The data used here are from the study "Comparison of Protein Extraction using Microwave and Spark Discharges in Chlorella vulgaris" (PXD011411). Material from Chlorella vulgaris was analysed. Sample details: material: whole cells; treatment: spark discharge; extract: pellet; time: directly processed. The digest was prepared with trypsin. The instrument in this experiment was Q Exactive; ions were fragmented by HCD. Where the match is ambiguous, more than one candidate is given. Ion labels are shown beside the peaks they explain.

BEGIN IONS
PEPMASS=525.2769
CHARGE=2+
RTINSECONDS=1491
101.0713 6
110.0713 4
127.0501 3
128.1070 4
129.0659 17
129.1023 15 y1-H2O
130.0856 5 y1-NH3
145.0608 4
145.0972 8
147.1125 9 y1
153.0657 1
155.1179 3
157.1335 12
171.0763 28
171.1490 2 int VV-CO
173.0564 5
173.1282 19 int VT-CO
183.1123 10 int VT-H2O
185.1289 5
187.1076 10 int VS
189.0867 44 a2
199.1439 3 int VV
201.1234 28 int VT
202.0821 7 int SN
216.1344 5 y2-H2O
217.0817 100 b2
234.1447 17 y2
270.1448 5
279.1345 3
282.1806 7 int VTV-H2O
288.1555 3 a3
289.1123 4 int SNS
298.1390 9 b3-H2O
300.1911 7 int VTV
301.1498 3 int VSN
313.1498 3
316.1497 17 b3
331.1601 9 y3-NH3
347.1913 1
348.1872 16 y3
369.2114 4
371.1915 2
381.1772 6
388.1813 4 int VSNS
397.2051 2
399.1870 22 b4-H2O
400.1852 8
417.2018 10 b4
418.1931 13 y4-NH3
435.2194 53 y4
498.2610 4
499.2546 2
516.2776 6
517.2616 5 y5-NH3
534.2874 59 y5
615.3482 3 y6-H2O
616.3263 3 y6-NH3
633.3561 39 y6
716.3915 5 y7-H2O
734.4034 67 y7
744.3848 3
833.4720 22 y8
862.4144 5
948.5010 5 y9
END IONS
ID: TDVTVVSNSK - 99%
Elemental formula: C43H76N12O18
Calculated mass: 1048.5401 Da
Error: -0.8 ppm
Explained intensity: 81%
Bonds covered: 9 of 9
Residues the ladder does not order: none